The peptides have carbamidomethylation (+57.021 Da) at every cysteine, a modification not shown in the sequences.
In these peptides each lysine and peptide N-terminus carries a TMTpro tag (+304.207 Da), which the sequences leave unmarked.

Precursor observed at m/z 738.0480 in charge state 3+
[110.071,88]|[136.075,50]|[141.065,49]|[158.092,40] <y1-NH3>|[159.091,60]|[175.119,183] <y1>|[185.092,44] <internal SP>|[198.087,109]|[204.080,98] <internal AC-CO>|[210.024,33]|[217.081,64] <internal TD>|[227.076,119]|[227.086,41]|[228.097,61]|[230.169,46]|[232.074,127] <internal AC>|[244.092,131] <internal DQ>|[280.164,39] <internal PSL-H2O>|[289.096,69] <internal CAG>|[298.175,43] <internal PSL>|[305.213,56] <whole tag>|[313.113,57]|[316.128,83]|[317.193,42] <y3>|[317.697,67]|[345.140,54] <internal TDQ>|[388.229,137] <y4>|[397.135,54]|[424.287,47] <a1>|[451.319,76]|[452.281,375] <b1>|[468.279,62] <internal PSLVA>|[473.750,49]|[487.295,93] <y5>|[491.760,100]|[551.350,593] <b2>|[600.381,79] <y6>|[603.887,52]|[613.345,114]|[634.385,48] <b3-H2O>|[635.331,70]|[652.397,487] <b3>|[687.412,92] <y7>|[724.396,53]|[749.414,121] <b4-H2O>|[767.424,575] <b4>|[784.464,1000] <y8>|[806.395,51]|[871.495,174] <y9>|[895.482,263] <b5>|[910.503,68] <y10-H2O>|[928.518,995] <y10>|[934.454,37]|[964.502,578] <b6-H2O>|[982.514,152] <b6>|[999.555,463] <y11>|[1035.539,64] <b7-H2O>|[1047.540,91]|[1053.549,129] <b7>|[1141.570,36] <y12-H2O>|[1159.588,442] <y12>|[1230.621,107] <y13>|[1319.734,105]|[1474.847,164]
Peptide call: FVTDQSACAGSPSLVAAAR, 99%
Modifications: only the fixed ones; Elemental formula: C88[13C]7H155N25[15N]2O31S; Theoretical neutral mass: 2211.1279 Da; Error: -2.6 ppm; Cleavages seen: 17 of 18; Protein's organism: Rattus norvegicus

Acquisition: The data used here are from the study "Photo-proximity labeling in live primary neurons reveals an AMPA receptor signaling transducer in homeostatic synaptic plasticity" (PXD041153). The sample analysed here came from Rattus norvegicus. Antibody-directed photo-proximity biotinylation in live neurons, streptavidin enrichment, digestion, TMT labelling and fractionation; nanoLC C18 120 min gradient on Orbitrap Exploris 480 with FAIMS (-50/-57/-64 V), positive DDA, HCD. Sample conditions: material: primary neurons. Protease: trypsin. Instrument of acquisition: Orbitrap Exploris 480. Multiply charged fragments may be listed at their singly charged m/z, since the data were charge-deconvoluted.